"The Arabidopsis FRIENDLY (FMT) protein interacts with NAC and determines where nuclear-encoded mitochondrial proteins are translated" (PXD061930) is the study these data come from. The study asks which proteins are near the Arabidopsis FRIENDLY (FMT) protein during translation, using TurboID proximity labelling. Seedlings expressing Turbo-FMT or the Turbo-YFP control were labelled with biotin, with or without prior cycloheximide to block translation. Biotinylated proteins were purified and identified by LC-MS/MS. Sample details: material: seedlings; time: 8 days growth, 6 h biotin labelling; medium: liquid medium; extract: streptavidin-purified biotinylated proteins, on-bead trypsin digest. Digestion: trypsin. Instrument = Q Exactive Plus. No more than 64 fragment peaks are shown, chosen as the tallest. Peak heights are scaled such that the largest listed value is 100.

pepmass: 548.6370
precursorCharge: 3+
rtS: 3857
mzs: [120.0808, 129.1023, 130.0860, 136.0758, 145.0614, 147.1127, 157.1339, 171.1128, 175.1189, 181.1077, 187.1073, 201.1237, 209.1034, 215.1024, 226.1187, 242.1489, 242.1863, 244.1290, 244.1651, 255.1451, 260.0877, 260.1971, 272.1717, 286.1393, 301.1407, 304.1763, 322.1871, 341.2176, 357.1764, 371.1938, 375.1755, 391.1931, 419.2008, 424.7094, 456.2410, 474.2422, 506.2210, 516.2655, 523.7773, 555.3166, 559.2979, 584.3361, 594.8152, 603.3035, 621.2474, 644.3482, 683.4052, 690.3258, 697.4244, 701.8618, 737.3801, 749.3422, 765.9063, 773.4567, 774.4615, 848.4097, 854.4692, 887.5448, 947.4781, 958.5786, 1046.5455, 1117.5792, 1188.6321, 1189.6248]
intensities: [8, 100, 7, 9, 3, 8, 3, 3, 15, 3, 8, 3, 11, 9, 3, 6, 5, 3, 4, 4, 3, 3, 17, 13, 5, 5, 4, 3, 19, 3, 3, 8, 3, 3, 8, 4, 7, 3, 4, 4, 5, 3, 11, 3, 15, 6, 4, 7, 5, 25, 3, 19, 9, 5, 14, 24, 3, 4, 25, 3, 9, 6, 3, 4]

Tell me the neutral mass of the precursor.
The expression (m/z − 1.00728) × 3 evaluates to 1642.889 Da.

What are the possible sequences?
* IKDVAAVVVKDDSER: firm, 99%

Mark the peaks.
y(1) (175.1189); int VAA (242.1489); b(2) (242.1863); int DVA (286.1393); int VAAV (341.2176); int DVAA (357.1764); y(6)^2+ (375.1755); y(3) (391.1931); y(7)^2+ (424.7094); y(8)^2+ (474.2422); y(4) (506.2210); y(9)^2+ (523.7773); y(10)^2+ (559.2979); y(11)^2+ (594.8152); y(5) (621.2474); y(12)^2+ (644.3482); b(7) (697.4244); y(13)^2+ (701.8618); y(6) (749.3422); y(14)^2+ (765.9063); y(7) (848.4097); y(8) (947.4781); y(9) (1046.5455); y(10) (1117.5792); y(11) (1188.6321)

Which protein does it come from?
Bifunctional aspartokinase/homoserine dehydrogenase 1, chloroplastic (AKHSDH1, Q9SA18), residues 100 to 114; it is shared, with other genes numbering 1.

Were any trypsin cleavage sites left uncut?
The count is 2, after K2 and K10.